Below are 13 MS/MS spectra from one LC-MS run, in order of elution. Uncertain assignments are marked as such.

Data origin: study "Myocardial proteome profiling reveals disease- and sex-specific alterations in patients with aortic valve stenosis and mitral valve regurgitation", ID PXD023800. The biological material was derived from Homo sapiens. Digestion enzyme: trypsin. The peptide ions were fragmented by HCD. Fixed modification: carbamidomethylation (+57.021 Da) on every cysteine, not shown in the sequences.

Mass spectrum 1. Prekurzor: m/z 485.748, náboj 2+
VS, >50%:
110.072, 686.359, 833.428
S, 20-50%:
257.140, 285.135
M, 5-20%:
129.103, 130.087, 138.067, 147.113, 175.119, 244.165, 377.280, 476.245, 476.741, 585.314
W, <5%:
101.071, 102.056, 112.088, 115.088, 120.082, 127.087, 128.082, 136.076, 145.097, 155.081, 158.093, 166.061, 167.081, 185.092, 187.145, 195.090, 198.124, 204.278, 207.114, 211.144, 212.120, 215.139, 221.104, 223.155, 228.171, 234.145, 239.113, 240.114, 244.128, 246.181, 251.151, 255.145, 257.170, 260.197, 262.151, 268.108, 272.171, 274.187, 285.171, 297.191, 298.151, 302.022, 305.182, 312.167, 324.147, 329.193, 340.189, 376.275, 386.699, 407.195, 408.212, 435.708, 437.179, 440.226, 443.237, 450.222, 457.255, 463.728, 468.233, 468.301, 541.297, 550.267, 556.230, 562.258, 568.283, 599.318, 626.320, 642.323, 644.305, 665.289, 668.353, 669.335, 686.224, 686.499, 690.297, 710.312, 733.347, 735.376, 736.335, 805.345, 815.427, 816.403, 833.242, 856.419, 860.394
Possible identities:
- HFTQQGPR | 99%
Measured neutral mass: 969.481 Da
Matched peaks:
175.119	y1 +R
272.171	y2 +P
329.193	y3 +G
457.255	y4 +Q
585.314	y5 +Q
686.359	y6 +T
833.428	y7 +F
285.135	b2 +HF
158.093	y1-NH3
255.145	y2-NH3
312.167	y3-NH3
440.226	y4-NH3
568.283	y5-NH3
668.353	y6-H2O
669.335	y6-NH3
815.427	y7-H2O
816.403	y7-NH3
408.212	y7-H2O²⁺
257.140	a2
476.741	precursor-H2O²⁺
127.087	internal GP-CO
155.081	internal GP
101.071	Imm-Q
110.072	Imm-H
112.088	Imm-R-NH3
120.082	Imm-F

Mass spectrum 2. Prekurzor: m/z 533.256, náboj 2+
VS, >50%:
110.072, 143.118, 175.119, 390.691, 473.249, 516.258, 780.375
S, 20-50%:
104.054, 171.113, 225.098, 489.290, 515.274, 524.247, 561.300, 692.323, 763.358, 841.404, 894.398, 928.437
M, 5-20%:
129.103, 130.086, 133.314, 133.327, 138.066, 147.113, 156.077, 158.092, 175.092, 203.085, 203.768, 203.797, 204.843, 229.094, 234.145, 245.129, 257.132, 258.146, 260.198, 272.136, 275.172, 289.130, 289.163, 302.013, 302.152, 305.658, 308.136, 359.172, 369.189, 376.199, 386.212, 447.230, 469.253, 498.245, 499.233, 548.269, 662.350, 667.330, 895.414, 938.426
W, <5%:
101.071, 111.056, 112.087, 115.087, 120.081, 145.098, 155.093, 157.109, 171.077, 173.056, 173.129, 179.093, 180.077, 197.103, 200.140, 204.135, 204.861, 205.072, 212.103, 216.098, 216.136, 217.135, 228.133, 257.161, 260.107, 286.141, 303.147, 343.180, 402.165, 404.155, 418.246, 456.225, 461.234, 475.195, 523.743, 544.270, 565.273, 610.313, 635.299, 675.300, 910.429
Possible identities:
- AVMAGSSGEQK via the M+1 peak | 99%
Measured neutral mass: 1064.497 Da (M+1 peak)
Matched peaks:
147.113	y1 +K
275.172	y2 +Q
461.234	y4 +GE
548.269	y5 +S
635.299	y6 +S
692.323	y7 +G
763.358	y8 +A
894.398	y9 +M
171.113	b2 +AV
302.152	b3 +M
129.103	y1-H2O
130.086	y1-NH3
257.161	y2-H2O
258.146	y2-NH3
675.300	y7-NH3
499.233	b6-H2O
143.118	a2
524.247	precursor-NH3²⁺
216.098	internal AGS
260.107	internal MAG
359.172	internal VMAG
402.165	internal SGEQ
101.071	Imm-Q
104.054	Imm-M

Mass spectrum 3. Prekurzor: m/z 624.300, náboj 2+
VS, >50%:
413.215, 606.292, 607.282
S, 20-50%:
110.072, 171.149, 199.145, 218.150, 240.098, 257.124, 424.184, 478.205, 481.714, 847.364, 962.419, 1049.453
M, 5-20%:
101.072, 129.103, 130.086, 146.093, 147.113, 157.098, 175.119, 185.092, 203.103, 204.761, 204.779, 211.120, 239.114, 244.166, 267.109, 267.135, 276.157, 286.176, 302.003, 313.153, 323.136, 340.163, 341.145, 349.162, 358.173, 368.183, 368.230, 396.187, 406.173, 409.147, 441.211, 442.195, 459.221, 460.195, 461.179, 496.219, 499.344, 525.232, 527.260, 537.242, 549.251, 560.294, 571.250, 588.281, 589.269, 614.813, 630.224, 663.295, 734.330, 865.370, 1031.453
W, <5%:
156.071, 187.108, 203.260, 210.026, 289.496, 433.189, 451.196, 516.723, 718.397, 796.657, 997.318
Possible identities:
- VVSPW[Oxidation]NSEDAK | 70%
- something else | 30%
Measured neutral mass: 1246.585 Da
Matched peaks:
147.113	y1 +K
218.150	y2 +A
549.251	y5 +SED
663.295	y6 +N
865.370	y7 +W[Oxidation]
433.189	y7²⁺
962.419	y8 +P
481.714	y8²⁺
1049.453	y9 +S
525.232	y9²⁺
199.145	b2 +VV
286.176	b3 +S
129.103	y1-H2O
130.086	y1-NH3
847.364	y7-H2O
424.184	y7-H2O²⁺
1031.453	y9-H2O
516.723	y9-NH3²⁺
171.149	a2

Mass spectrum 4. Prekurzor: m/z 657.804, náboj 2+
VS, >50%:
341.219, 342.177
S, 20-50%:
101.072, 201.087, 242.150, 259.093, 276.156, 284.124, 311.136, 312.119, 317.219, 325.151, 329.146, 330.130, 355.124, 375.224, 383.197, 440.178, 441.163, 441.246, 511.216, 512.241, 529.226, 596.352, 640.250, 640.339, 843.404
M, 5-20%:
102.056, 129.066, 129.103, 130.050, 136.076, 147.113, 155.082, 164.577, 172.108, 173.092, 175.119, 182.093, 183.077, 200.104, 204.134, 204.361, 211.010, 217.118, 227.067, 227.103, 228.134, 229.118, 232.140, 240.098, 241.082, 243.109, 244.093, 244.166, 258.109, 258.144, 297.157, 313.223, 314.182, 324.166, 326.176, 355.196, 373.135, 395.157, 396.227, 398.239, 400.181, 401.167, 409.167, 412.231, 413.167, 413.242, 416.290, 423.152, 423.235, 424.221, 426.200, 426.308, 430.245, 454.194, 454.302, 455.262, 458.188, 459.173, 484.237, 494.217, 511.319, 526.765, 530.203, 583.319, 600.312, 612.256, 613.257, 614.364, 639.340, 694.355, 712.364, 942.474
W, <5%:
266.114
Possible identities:
- EDQVMQ[Deamidated]QNPPK | 95%
Measured neutral mass: 1313.593 Da
Matched peaks:
147.113	y1 +K
244.166	y2 +P
341.219	y3 +P
455.262	y4 +N
583.319	y5 +Q
712.364	y6 +Q[Deamidated]
843.404	y7 +M
942.474	y8 +V
373.135	b3 +EDQ
129.103	y1-H2O
227.067	b2-H2O
355.124	b3-H2O
454.194	b4-H2O
102.056	a1
101.072	Imm-Q

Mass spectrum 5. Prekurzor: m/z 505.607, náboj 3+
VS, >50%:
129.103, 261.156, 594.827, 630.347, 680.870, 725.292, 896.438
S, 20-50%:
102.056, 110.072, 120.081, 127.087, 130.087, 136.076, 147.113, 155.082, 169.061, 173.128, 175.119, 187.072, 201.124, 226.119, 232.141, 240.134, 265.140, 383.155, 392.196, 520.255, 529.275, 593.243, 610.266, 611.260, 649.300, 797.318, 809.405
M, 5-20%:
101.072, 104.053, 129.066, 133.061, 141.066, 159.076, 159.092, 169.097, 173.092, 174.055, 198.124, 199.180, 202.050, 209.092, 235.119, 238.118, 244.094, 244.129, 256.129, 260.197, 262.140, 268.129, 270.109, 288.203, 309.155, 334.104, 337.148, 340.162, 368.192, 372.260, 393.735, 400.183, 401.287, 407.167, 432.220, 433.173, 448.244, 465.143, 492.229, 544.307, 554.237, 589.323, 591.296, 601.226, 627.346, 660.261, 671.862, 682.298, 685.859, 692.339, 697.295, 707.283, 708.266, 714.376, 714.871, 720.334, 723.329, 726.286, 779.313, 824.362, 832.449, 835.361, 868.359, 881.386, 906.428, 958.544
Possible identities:
- GPTATAR[Dimethyl]FGVPAEGR | 85%
- something else | 15%
Measured neutral mass: 1513.799 Da
Matched peaks:
175.119	y1 +R
232.141	y2 +G
432.220	y4 +AE
529.275	y5 +P
265.140	y5²⁺
544.307	y10²⁺
594.827	y11²⁺ +T
630.347	y12²⁺ +A
680.870	y13²⁺ +T
155.082	b2 +GP
256.129	b3 +T
671.862	y13-H2O²⁺
238.118	b3-H2O
309.155	b4-H2O
127.087	a2
226.119	internal ATA-H2O
244.129	internal ATA
102.056	Imm-E
120.081	Imm-F

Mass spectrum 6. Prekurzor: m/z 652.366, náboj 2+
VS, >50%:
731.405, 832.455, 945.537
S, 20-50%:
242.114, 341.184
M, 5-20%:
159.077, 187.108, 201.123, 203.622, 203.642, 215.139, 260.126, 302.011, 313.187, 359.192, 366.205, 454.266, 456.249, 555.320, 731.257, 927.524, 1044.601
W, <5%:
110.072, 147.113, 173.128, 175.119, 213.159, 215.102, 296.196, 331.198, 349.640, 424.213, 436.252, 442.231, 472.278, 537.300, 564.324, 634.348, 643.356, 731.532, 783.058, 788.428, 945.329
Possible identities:
- SATVLTPGTTVTR | 99%
Measured neutral mass: 1302.717 Da
Matched peaks:
175.119	y1 +R
634.348	y6
731.405	y7 +P
366.205	y7²⁺
832.455	y8 +T
945.537	y9 +L
1044.601	y10 +V
159.077	b2 +SA
260.126	b3 +T
359.192	b4 +V
472.278	b5 +L
927.524	y9-H2O
564.324	y11-H2O²⁺
242.114	b3-H2O
341.184	b4-H2O
454.266	b5-H2O
555.320	b6-H2O
331.198	a4
643.356	precursor-H2O²⁺
173.128	internal TV-CO
201.123	internal TV
213.159	internal VL
215.139	internal LT

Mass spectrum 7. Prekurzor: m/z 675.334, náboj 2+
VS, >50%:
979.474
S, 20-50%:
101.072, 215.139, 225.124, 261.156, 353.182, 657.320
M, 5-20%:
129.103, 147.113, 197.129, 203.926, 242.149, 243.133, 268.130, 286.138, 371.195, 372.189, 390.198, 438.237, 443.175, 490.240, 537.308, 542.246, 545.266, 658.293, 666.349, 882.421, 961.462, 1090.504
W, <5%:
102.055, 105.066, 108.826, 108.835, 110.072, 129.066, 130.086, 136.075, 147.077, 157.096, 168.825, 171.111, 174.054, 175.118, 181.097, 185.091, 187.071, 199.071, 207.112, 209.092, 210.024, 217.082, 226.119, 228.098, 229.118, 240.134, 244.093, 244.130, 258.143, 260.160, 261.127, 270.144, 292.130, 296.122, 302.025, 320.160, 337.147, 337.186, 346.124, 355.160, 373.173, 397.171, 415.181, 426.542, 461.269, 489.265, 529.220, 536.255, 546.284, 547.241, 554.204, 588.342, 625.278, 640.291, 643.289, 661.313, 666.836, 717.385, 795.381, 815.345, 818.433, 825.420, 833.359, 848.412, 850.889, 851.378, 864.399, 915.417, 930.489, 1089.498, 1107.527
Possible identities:
- ELQPSEEVTW[Trp->Kynurenin]K | 90%
Measured neutral mass: 1348.653 Da
Matched peaks:
147.113	y1 +K
337.186	y2 +W[Trp->Kynurenin]
438.237	y3 +T
537.308	y4 +V
666.349	y5 +E
795.381	y6 +E
882.421	y7 +S
979.474	y8 +P
490.240	y8²⁺
1107.527	y9 +Q
243.133	b2 +EL
371.195	b3 +Q
129.103	y1-H2O
130.086	y1-NH3
320.160	y2-NH3
864.399	y7-H2O
961.462	y8-H2O
1090.504	y9-NH3
545.266	y9-H2O²⁺
225.124	b2-H2O
353.182	b3-H2O
102.055	a1
215.139	a2
157.096	internal PS-CO
185.091	internal PS
199.071	internal SE-H2O
217.082	internal SE
226.119	internal QP
229.118	internal EV
242.149	internal LQ
292.130	internal TW[Trp->Kynurenin]
346.124	internal SEE
443.175	internal PSEE
542.246	internal PSEEV
643.289	internal PSEEVT
101.072	Imm-Q

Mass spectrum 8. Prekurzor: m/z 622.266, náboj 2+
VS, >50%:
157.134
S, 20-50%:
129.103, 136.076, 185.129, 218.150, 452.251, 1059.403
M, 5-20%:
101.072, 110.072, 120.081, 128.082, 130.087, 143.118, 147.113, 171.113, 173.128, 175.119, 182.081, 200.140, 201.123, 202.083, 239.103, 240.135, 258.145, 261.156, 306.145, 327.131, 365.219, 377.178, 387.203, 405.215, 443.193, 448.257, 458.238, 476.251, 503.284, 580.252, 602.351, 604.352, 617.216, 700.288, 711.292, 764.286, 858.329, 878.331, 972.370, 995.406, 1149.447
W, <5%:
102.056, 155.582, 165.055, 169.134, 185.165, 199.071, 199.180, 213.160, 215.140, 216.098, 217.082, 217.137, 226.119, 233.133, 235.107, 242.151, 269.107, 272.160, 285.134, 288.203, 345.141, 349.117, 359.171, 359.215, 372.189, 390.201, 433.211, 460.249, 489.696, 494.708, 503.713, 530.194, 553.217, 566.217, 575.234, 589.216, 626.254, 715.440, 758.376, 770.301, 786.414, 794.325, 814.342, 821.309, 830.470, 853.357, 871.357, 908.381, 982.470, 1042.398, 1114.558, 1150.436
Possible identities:
- ALSNM[Oxidation]MHFGGY | 95%
Measured neutral mass: 1242.517 Da
Matched peaks:
182.081	y1 +Y
239.103	y2 +G
443.193	y4 +FG
580.252	y5 +H
711.292	y6 +M
858.329	y7 +M[Oxidation]
972.370	y8 +N
1059.403	y9 +S
185.129	b2 +AL
272.160	b3 +S
794.325	y7-CH4SO
995.406	y9-CH4SO
494.708	b9-NH3²⁺
157.134	a2
349.117	internal SNM[Oxidation]
110.072	Imm-H
120.081	Imm-F
136.076	Imm-Y

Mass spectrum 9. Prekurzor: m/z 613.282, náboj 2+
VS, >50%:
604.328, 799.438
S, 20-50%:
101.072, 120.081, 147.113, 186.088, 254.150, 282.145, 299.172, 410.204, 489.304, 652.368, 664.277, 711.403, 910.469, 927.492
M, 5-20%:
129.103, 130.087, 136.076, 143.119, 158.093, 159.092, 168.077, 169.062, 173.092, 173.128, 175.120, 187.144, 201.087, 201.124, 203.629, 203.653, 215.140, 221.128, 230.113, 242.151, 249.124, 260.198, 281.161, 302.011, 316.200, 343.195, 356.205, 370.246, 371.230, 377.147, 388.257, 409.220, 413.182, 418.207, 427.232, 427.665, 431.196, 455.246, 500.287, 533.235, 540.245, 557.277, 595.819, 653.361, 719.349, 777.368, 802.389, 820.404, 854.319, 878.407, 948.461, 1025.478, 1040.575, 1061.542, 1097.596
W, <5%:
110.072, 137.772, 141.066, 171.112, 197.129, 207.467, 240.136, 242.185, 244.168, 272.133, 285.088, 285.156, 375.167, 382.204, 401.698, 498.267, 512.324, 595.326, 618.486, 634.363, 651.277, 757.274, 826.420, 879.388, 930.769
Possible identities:
- EAFTIMDQ[Deamidated]NR | 50%
- EAFTLMDQ[Deamidated]NR | 25%
- EAFTLMDQN[Deamidated]R | 15%
Measured neutral mass: 1224.549 Da
Matched peaks, taking the likeliest candidate:
175.120	y1 +R
418.207	y3 +Q[Deamidated]N
533.235	y4 +D
664.277	y5 +M
777.368	y6 +I
878.407	y7 +T
1025.478	y8 +F
201.087	b2 +EA
158.093	y1-NH3
272.133	y2-NH3
540.245	y9-NH3²⁺
431.196	b4-H2O
173.092	a2
120.081	Imm-F

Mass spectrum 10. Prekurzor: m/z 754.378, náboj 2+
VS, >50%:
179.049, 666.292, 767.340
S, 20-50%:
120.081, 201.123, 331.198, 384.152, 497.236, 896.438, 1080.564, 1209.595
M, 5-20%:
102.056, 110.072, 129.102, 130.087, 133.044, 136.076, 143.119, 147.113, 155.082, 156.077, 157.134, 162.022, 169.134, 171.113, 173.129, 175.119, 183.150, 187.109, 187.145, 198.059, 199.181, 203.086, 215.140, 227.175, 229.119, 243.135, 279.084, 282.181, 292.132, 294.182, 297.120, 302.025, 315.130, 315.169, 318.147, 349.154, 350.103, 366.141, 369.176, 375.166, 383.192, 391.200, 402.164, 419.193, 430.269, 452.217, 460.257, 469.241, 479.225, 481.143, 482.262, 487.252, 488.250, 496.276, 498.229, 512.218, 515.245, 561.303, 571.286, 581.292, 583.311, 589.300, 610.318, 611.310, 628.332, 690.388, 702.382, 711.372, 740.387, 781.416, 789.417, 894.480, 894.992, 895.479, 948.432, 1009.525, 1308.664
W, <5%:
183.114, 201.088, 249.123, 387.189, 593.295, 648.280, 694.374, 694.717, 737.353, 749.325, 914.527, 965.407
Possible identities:
- EANSIIITPGYGLC | 99%
Measured neutral mass: 1506.741 Da
Matched peaks:
179.049	y1 +C
292.132	y2 +L
349.154	y3 +G
512.218	y4 +Y
666.292	y6 +PG
767.340	y7 +T
201.088	b2 +EA
315.130	b3 +N
402.164	b4 +S
515.245	b5 +I
628.332	b6 +I
749.325	y7-H2O
297.120	b3-H2O
384.152	b4-H2O
497.236	b5-H2O
610.318	b6-H2O
611.310	b6-NH3
102.056	a1
487.252	a5
315.169	internal NSI
318.147	internal PGY
375.166	internal PGYG
391.200	internal GYGL
419.193	internal TPGY
488.250	internal PGYGL
133.044	Imm-C(cam)
136.076	Imm-Y

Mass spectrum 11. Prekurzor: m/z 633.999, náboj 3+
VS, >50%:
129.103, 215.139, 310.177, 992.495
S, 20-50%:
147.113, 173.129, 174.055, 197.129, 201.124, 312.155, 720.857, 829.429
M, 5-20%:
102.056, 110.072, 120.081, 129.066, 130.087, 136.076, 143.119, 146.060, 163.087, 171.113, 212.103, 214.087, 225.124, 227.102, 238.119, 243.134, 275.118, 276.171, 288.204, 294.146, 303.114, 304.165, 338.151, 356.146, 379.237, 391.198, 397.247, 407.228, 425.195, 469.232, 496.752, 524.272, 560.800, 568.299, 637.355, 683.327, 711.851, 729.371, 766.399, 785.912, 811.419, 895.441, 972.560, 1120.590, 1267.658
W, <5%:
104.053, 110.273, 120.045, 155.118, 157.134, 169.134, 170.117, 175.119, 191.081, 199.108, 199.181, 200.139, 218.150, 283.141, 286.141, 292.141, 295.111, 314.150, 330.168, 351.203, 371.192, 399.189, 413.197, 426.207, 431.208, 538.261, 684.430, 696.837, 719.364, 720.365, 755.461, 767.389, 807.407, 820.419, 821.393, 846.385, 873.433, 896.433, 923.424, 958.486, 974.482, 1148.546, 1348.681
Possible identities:
- EISLW[Trp->Kynurenin]FKPEELVDYK | 90%
Measured neutral mass: 1898.975 Da
Matched peaks:
147.113	y1 +K
310.177	y2 +Y
524.272	y4 +VD
637.355	y5 +L
766.399	y6 +E
895.441	y7 +E
992.495	y8 +P
496.752	y8²⁺
1120.590	y9 +K
560.800	y9²⁺
1267.658	y10 +F
729.371	y11²⁺ +W[Trp->Kynurenin]
785.912	y12²⁺ +L
829.429	y13²⁺ +S
243.134	b2 +EI
330.168	b3 +S
129.103	y1-H2O
130.087	y1-NH3
974.482	y8-H2O
720.365	y11-H2O²⁺
720.857	y11-NH3²⁺
820.419	y13-H2O²⁺
225.124	b2-H2O
312.155	b3-H2O
102.056	a1
215.139	a2
173.129	internal IS-CO
199.108	internal PE-CO
201.124	internal IS
227.102	internal PE
276.171	internal FK
304.165	internal LW[Trp->Kynurenin]
338.151	internal W[Trp->Kynurenin]F
356.146	internal PEE
391.198	internal SLW[Trp->Kynurenin]
469.232	internal PEEL
568.299	internal PEELV
683.327	internal PEELVD
120.081	Imm-F
136.076	Imm-Y

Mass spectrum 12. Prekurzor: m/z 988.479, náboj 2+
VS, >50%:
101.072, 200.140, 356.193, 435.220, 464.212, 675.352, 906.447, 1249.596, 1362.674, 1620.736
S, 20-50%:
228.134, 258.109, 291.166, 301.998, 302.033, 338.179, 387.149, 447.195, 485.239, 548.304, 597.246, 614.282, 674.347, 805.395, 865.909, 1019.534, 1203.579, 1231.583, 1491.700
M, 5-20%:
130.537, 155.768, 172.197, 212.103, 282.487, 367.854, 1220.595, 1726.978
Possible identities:
- NLQEEIS[Formyl]DLTEQLGSSGK | 90%
Measured neutral mass: 1974.943 Da
Matched peaks:
291.166	y3 +SGK
435.220	y5 +GS
548.304	y6 +L
805.395	y8 +EQ
906.447	y9 +T
1019.534	y10 +L
1249.596	y12 +S[Formyl]D
1362.674	y13 +I
1491.700	y14 +E
1620.736	y15 +E
228.134	b2 +NL
356.193	b3 +Q
485.239	b4 +E
614.282	b5 +E
1231.583	y12-H2O
865.909	y16-H2O²⁺
338.179	b3-H2O
597.246	b5-NH3
200.140	a2
258.109	internal QE
387.149	internal QEE
101.072	Imm-Q

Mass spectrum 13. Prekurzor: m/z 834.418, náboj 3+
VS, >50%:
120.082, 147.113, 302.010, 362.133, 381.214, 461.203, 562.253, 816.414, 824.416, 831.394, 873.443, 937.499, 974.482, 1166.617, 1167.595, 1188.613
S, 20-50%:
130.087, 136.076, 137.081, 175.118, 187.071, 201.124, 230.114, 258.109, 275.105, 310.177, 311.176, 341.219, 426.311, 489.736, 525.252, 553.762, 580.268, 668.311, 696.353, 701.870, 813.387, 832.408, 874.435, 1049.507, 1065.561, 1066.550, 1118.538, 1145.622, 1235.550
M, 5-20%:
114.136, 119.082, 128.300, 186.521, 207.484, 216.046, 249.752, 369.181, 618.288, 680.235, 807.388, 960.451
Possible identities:
- M[Oxidation]PATIDSVFAGEVTQLQSEVAYK via the M+1 peak | 85%
- MP[Oxidation]ATIDSVFAGEVTQLQSEVAYK via the M+1 peak | 10%
The doubt is over which residue is modified.
Measured neutral mass: 2500.232 Da (M+1 peak)
Matched peaks, taking the likeliest candidate:
147.113	y1 +K
310.177	y2 +Y
381.214	y3 +A
696.353	y6 +SEV
824.416	y7 +Q
937.499	y8 +L
1065.561	y9 +Q
1166.617	y10 +T
831.394	b8
1049.507	b10 +FA
1235.550	b12 +GE
130.087	y1-NH3
807.388	y7-NH3
813.387	b8-H2O
960.451	b9-H2O
258.109	internal AGE
120.082	Imm-F
136.076	Imm-Y